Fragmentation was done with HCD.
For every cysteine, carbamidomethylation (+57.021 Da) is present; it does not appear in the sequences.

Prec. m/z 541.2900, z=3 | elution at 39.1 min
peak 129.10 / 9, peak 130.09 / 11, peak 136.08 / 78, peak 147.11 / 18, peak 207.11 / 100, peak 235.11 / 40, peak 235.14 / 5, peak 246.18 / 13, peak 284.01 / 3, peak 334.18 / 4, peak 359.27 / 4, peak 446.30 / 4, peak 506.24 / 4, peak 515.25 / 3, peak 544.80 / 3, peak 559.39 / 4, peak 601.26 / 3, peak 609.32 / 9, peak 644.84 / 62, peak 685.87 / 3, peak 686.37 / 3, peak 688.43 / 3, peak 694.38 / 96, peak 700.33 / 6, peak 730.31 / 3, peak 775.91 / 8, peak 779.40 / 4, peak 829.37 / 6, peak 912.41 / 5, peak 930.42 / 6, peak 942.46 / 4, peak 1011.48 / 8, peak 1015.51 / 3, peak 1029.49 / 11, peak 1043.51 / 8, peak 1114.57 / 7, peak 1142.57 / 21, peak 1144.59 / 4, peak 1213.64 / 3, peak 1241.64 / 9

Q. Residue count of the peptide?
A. 14 residues long.

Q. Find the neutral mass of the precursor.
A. Computed: 1620.848 Da. Method: (m/z − 1.00728) × 3.

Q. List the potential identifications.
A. {"AYVAEREDELSLVK": "firm, 99%"}

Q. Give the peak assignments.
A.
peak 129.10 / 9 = y1-H2O, peak 130.09 / 11 = y1-NH3, peak 136.08 / 78 = Y immonium, peak 147.11 / 18 = y1, peak 207.11 / 100 = a2, peak 235.11 / 40 = b2, peak 235.14 / 5 = ?, peak 246.18 / 13 = y2, peak 284.01 / 3 = ?, peak 334.18 / 4 = b3, peak 359.27 / 4 = y3, peak 446.30 / 4 = y4, peak 506.24 / 4 = ?, peak 515.25 / 3 = ?, peak 544.80 / 3 = y9^2, peak 559.39 / 4 = y5, peak 601.26 / 3 = ?, peak 609.32 / 9 = y10^2, peak 644.84 / 62 = y11^2, peak 685.87 / 3 = y12-NH3^2, peak 686.37 / 3 = y12-NH3^2 M+1, peak 688.43 / 3 = y6, peak 694.38 / 96 = y12^2, peak 700.33 / 6 = ?, peak 730.31 / 3 = ?, peak 775.91 / 8 = y13^2, peak 779.40 / 4 = ?, peak 829.37 / 6 = ?, peak 912.41 / 5 = ?, peak 930.42 / 6 = ?, peak 942.46 / 4 = ?, peak 1011.48 / 8 = ?, peak 1015.51 / 3 = ?, peak 1029.49 / 11 = ?, peak 1043.51 / 8 = ?, peak 1114.57 / 7 = ?, peak 1142.57 / 21 = ?, peak 1144.59 / 4 = ?, peak 1213.64 / 3 = ?, peak 1241.64 / 9 = ?